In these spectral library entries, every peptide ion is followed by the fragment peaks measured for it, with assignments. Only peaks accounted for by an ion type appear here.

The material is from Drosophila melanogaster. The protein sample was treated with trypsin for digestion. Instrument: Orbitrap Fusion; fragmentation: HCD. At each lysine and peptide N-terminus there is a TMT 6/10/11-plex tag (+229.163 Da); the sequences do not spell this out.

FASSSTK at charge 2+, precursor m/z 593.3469
230.170	999	cleaved tag
349.243	181	a1
376.275	454	y1
377.238	305	b1
420.280	69	a2
448.275	201	b2
477.323	118	y2
535.307	135	b3
564.355	127	y3
584.342	69	precursor-H2O++
622.339	108	b4
651.387	150	y4
709.372	102	b5
738.419	239	y5
809.457	338	y6
810.420	58	b6
Assignment confidence: confident

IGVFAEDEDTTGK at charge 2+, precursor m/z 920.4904
120.081	24	immonium F
230.170	999	cleaved tag
304.166	24	internal-GVF
315.260	286	a1
343.255	278	b1
376.276	142	y1
400.276	398	b2
433.298	244	y2
471.350	240	a3
499.345	368	b3
534.346	158	y3
617.384	21	y4-H2O
618.419	77	a4
635.394	369	y4
646.414	220	b4
689.457	28	a5
717.452	119	b5
750.422	104	y5
818.500	30	a6
846.495	86	b6
861.454	37	y6-H2O
879.465	161	y6
911.489	31	precursor-H2O++
961.522	159	b7
994.492	92	y7
1090.565	37	b8
1123.535	62	y8
1194.573	83	y9
1205.592	109	b9
1341.642	70	y10
1497.733	58	y12
Assignment confidence: confident

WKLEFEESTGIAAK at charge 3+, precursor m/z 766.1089
230.170	987	cleaved tag
376.275	617	y1
387.256	140	b2++
416.248	114	b1
443.798	116	b3++
447.312	573	y2
508.320	550	b4++
518.349	999	y3
581.854	194	b5++
631.433	193	y4
646.375	552	b6++
688.454	568	y5
710.896	617	b7++
745.407	118	b8-H2O++
754.410	314	b8++
773.506	95	b2
789.502	259	y6
795.930	197	b9-H2O++
804.935	155	b9++
824.441	259	b10-H2O++
833.447	440	b10++
876.535	264	y7
889.989	133	b11++
925.507	92	b12++
1005.577	192	y8
1015.632	116	b4
1134.617	125	y9
1281.686	93	y10
1291.742	83	b6
Assignment confidence: confident

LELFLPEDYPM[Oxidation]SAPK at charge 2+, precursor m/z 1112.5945
136.075	32	immonium Y
230.169	741	cleaved tag
315.258	107	a1
342.128	58	internal-PED
343.253	191	b1
376.275	190	y1
444.300	50	a2
472.295	416	b2
473.327	999	y2
505.191	35	internal-PEDY
544.365	112	y3
557.384	40	a3
585.379	524	b3
631.396	104	y4
704.453	112	a4
732.447	774	b4
811.486	219	y6-CH4SO
817.537	93	a5
845.532	505	b5
974.547	137	y7-CH4SO
1089.569	35	y8-CH4SO
1186.651	140	b8
1315.667	150	y10-CH4SO
1751.861	36	b13
Assignment confidence: fairly confident